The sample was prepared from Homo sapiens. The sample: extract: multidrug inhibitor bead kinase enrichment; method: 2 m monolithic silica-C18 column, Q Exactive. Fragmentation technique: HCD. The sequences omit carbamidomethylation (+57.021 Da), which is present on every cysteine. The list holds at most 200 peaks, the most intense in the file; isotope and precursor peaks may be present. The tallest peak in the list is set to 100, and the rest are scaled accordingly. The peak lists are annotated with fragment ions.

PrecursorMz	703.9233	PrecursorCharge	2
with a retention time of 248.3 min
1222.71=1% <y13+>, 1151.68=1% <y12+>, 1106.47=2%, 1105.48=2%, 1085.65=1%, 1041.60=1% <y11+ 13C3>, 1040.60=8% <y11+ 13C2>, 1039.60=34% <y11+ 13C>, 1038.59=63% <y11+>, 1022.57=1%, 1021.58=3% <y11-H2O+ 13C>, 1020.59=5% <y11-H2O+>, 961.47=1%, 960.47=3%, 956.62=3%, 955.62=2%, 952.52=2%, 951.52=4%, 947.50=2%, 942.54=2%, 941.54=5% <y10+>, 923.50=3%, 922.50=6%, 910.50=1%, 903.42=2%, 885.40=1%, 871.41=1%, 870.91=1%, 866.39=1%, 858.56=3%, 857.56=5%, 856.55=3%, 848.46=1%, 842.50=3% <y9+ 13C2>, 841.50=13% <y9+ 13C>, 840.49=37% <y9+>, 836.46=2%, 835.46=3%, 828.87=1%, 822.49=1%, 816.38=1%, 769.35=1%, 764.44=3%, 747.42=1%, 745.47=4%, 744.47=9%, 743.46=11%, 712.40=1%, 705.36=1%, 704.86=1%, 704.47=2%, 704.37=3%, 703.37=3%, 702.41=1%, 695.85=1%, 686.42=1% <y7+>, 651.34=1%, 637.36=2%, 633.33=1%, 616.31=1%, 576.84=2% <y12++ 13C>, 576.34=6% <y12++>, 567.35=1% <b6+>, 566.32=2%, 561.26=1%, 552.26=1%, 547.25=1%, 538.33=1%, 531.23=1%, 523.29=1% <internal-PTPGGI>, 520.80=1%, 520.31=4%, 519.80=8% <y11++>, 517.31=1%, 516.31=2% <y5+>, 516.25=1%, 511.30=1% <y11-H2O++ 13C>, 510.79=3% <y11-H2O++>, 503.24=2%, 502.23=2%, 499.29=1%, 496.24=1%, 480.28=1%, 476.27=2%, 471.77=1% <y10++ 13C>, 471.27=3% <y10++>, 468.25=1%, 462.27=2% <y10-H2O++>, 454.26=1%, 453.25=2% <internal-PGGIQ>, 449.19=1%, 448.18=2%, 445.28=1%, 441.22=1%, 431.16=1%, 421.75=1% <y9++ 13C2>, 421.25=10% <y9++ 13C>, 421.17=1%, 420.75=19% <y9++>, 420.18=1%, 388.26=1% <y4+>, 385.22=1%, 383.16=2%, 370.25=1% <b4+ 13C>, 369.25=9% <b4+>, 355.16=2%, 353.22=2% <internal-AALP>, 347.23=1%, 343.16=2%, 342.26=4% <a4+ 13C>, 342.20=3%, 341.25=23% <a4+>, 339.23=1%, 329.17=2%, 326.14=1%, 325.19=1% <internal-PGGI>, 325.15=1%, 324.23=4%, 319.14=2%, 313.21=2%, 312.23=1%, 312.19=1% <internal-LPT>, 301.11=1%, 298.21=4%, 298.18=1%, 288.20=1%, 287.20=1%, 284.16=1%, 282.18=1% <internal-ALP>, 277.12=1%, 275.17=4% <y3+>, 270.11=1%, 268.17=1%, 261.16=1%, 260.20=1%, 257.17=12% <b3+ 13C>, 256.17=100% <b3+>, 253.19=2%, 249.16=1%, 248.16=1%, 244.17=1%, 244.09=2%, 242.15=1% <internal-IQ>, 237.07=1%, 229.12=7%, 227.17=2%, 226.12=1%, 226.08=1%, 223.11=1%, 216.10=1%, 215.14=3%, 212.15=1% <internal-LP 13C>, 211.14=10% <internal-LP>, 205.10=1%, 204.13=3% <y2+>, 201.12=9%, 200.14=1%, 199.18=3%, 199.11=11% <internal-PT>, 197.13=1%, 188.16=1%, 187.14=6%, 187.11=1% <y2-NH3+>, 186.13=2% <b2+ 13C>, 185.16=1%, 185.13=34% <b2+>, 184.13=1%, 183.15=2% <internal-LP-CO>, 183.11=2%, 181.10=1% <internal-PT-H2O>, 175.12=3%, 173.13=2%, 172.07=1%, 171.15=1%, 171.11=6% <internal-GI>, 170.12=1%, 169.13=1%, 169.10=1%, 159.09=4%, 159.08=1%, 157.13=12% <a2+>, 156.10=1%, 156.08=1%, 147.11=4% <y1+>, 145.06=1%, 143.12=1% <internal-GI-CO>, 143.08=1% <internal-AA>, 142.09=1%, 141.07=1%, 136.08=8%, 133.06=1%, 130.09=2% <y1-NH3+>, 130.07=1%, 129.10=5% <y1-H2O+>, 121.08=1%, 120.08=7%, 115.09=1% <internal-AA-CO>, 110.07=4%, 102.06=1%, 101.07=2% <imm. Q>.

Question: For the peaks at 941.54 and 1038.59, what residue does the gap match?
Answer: Delta = 97.05; match: proline (P) (residue mass 97.05).

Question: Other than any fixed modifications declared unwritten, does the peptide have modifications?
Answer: No, there is none to report.

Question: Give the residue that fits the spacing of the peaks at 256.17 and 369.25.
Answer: Gap of 113.08 observed, consistent with residue mass 113.08 for leucine or isoleucine (L/I).

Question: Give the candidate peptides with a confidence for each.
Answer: LAALPTPGGIQIAGK
How sure: 99%
Alternative assignments: n/a